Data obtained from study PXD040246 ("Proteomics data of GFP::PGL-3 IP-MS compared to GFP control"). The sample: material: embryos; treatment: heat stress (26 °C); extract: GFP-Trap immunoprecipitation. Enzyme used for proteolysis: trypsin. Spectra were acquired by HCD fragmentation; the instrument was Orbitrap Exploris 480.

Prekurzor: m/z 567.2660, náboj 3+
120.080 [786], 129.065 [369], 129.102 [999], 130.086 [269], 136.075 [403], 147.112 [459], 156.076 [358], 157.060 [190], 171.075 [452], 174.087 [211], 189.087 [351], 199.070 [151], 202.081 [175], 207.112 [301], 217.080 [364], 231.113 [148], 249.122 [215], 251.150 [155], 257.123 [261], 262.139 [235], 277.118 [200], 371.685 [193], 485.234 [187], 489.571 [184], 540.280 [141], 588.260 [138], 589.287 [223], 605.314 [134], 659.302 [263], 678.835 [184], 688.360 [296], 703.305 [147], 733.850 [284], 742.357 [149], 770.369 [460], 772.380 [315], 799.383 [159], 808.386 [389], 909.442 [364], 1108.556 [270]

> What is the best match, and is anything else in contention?
TDQFEAVHIAYYDK (0.90)

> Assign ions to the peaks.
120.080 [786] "imm F", 129.065 [369] "?", 129.102 [999] "y1-H2O", 130.086 [269] "y1-NH3", 136.075 [403] "imm Y", 147.112 [459] "y1", 156.076 [358] "?", 157.060 [190] "?", 171.075 [452] "?", 174.087 [211] "?", 189.087 [351] "a2", 199.070 [151] "b2-H2O", 202.081 [175] "?", 207.112 [301] "?", 217.080 [364] "b2", 231.113 [148] "?", 249.122 [215] "int(FE-CO)", 251.150 [155] "int(HI)", 257.123 [261] "?", 262.139 [235] "y2", 277.118 [200] "int(FE)", 371.685 [193] "?", 485.234 [187] "?", 489.571 [184] "?", 540.280 [141] "y9++", 588.260 [138] "y4", 589.287 [223] "?", 605.314 [134] "?", 659.302 [263] "y5", 678.835 [184] "?", 688.360 [296] "?", 703.305 [147] "?", 733.850 [284] "y12-NH3++", 742.357 [149] "y12++", 770.369 [460] "?", 772.380 [315] "y6", 799.383 [159] "?", 808.386 [389] "?", 909.442 [364] "y7", 1108.556 [270] "?"

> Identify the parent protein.
G-protein regulator 1 (gpr-1, Q95QJ7), residues 220 to 233; number of other genes with the same peptide: 1.

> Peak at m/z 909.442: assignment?
It is y7 at m/z 909.442: the last 7 residues (HIAYYDK), charge 1+.